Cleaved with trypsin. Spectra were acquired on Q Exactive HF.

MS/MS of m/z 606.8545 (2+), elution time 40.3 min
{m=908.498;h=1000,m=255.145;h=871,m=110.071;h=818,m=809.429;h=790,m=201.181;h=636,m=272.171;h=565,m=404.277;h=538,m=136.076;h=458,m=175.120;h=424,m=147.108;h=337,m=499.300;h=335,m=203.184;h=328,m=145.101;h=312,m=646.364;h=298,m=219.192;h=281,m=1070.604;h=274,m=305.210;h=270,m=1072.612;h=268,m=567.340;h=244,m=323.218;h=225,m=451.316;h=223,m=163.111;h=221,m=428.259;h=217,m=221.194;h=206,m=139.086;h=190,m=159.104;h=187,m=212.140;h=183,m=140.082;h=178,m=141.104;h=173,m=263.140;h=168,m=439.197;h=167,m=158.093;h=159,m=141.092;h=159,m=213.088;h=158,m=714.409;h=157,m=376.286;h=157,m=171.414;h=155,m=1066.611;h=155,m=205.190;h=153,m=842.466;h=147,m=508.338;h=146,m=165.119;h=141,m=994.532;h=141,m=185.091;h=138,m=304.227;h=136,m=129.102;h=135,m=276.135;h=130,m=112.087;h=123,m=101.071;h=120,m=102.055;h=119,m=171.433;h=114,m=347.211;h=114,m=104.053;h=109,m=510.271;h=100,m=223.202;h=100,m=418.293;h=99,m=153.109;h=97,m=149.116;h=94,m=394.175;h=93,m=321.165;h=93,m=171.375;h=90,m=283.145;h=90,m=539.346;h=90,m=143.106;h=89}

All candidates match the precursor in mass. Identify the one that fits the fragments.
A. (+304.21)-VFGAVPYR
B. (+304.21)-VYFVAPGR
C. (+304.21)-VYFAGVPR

C = (+304.21)-VYFAGVPR. For the b and y ions, the match counts are 3 for A, 7 for B and 10 for C.

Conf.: very strong, 99%
Ions assigned: 255.145 (y2-17) | 809.429 (y7) | 272.171 (y2) | 404.277 (b1) | 136.076 (imm Y) | 175.120 (y1) | 499.300 (y5) | 646.364 (y6) | 305.210 (whole tag) | 567.340 (b2) | 428.259 (y4) | 439.197 (int. YFAG) | 158.093 (y1-17) | 714.409 (b3) | 376.286 (a1) | 842.466 (b5) | 276.135 (int. FAG) | 112.087 (imm R-17) | 539.346 (a2)